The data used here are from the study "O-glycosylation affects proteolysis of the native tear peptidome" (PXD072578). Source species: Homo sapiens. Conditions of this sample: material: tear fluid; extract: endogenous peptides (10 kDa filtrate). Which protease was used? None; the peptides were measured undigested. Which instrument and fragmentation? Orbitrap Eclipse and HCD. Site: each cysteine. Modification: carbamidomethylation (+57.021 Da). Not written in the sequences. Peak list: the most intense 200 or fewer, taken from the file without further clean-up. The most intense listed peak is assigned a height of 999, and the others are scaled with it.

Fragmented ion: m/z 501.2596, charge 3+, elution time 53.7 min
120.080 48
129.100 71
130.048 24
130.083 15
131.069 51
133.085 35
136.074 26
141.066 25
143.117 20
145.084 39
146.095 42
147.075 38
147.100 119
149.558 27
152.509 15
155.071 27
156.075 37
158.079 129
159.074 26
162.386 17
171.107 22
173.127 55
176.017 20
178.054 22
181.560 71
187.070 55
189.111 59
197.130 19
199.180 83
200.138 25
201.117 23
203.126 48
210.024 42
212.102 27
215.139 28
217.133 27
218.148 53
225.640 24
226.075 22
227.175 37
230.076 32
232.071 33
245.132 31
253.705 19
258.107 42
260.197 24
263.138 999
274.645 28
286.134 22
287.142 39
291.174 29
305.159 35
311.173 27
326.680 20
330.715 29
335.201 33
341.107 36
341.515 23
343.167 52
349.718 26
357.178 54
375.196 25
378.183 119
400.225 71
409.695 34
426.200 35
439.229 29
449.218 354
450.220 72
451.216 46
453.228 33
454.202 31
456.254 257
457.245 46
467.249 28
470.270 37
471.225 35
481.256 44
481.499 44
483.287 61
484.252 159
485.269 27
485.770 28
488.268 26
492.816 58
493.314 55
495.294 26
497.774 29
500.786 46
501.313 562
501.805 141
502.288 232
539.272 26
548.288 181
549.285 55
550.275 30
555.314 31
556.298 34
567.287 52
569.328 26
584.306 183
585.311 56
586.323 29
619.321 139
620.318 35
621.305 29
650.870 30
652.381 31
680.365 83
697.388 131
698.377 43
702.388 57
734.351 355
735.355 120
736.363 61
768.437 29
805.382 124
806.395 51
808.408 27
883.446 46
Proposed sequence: LLQDNIADAVACAK 99%
Monoisotopic mass: 1500.7606 Da
Precursor error: -2.4 ppm
Intensity explained: 31%
Cleavages seen: 10 of 13
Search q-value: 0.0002
Source protein: Lysozyme C (LYZ, P61626)
Stretches of unproven order: Q3-D4, A13-K14
Peak labels:
a2	199.180
y2-H2O	200.138
y2	218.148
b2	227.175
ADA internal	258.107
y5^2	274.645
LQD internal	357.178
y3	378.183
y4	449.218
y4 isotope	450.220
b4-NH3	453.228
b4	470.270
y5	548.288
b5-NH3	567.287
b5	584.306
b5 isotope	585.311
y6	619.321
b6-NH3	680.365
b6	697.388
y7	734.351
y7 isotope	735.355
y7 2nd isotope	736.363
b7	768.437
y8	805.382
b8	883.446